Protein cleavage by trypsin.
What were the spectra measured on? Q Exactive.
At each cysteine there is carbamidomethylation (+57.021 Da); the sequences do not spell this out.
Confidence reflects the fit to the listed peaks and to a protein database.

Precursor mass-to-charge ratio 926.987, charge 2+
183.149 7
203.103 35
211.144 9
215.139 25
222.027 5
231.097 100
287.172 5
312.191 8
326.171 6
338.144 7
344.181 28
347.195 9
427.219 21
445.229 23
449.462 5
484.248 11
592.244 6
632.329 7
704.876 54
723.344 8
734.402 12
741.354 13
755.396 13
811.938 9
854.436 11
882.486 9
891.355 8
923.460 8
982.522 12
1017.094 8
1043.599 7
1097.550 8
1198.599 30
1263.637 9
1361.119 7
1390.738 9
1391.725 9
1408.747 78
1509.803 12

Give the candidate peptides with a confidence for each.
TEITPLTDKIQEHAEK (confidence 99%)

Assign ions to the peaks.
347.195 -> y3 +AEK | 484.248 -> y4 +H | 741.354 -> y6 +QE | 854.436 -> y7 +I | 982.522 -> y8 +K | 1097.550 -> y9 +D | 1198.599 -> y10 +T | 1408.747 -> y12 +PL | 704.876 -> y12++ | 1509.803 -> y13 +T | 755.396 -> y13++ | 811.938 -> y14++ +I | 231.097 -> b2 +TE | 344.181 -> b3 +I | 445.229 -> b4 +T | 723.344 -> y6-H2O | 1390.738 -> y12-H2O | 1391.725 -> y12-NH3 | 326.171 -> b3-H2O | 427.219 -> b4-H2O | 203.103 -> a2 | 183.149 -> internal-PL-CO | 211.144 -> internal-PL | 215.139 -> internal-IT | 312.191 -> internal-ITP | 338.144 -> internal-EHA

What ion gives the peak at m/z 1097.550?
That's y9 at m/z 1097.550, in other words the last 9 residues (DKIQEHAEK), charge 1+.

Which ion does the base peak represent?
The ion b2 gives the peak at m/z 231.097; it corresponds to the first 2 residues (TE), charge 1+.

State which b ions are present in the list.
b2, b3 and b4.